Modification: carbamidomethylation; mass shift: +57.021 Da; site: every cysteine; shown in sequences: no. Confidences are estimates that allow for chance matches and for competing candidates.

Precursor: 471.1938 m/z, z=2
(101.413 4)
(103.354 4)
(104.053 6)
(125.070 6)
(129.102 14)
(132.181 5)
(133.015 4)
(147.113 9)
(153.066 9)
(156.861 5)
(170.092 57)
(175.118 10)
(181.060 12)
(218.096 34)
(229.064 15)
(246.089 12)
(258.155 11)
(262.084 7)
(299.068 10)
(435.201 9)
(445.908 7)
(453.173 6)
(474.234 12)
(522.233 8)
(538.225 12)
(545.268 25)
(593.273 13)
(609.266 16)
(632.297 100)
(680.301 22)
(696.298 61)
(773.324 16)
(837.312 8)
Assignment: NMSASEM[Oxidation]R [fairly high]
Modifications: oxidation on M7 | Formula: C34H60N12O15S2 | Theoretical neutral mass: 940.3743 Da | Intensity explained: 55% | Measured neutral mass: 940.373 Da
Fragment ions: M immonium (104.053) | y1 (175.118) | a2 (218.096) | b2-NH3 (229.064) | b2 (246.089) | y2-CH4SO (258.155) | y4 (538.225) | y5-CH4SO (545.268) | y5 (609.266) | y6-CH4SO (632.297) | y6 (696.298)

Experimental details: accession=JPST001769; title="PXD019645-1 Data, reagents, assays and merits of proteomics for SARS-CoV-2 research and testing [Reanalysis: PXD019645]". Digest: trypsin. What were the spectra measured on? Orbitrap Fusion Lumos.